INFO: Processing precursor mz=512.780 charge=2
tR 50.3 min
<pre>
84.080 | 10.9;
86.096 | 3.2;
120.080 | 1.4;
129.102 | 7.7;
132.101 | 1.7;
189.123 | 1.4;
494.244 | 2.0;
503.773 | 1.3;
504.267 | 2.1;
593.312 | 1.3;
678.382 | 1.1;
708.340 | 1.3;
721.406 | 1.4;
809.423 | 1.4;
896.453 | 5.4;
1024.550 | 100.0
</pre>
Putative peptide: KSMKFVDGL, 90%
Modifications: none
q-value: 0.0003
Species: Homo sapiens
Measured neutral mass: 1023.545 Da
Order taken from the database: K4-V6
Peak identities: Imm-K-NH3 at 84.080, Imm-L/I at 86.096, Imm-F at 120.080, y1 at 132.101, y2 at 189.123, parent-H2O++ at 503.773, parent-NH3++ at 504.267, y6 at 678.382, b6 at 721.406, y7 at 809.423, y8 at 896.453, parent at 1024.550

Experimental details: The sample material stems from Homo sapiens. Sample conditions: run type: fraction series; strain: SK-N-MC expressing HLA-A*02:01; material: cells; health: Ewing sarcoma; treatment: untreated; extract: HLA class I peptides (bb7.2 immunoprecipitation); fraction: 1. The peptides were analyzed without enzymatic digestion. Tandem mass spectra were obtained on Orbitrap Fusion.